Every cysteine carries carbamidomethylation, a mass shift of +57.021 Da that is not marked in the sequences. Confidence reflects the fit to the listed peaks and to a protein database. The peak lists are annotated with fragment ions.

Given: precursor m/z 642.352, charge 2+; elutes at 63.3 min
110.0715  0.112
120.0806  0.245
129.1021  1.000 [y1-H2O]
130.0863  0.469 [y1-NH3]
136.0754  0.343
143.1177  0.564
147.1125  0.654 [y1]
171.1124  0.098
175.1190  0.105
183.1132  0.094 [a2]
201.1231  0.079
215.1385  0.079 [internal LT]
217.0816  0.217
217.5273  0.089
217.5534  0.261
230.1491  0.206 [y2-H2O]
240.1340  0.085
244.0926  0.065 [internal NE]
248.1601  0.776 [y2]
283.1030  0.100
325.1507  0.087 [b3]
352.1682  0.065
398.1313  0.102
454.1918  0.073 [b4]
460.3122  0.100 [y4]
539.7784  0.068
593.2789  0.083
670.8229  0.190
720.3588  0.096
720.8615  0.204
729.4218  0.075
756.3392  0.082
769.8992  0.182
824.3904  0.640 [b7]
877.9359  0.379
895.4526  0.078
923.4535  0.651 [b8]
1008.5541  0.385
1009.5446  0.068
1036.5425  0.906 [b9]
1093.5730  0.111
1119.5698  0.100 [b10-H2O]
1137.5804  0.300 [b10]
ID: (pyro)-QVNEVRDVLTK
Certainty: 99%
Modified residues: cyclisation to pyroglutamate on the N-terminus; Formula: C55H94N16O19; Calculated mass: 1282.6881 Da; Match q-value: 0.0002; Organism: Streptococcus mutans; Neutral mass: 1282.689 Da

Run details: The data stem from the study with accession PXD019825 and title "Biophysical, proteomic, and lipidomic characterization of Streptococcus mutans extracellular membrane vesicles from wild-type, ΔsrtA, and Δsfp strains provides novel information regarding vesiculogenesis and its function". Origin (species): Streptococcus mutans serotype C. Experimental condition: material: cytoplasmic membrane; medium: Terleckyj defined medium; genotype: srtA deletion. The protein sample was treated with trypsin for digestion. The instrument was Q Exactive HF.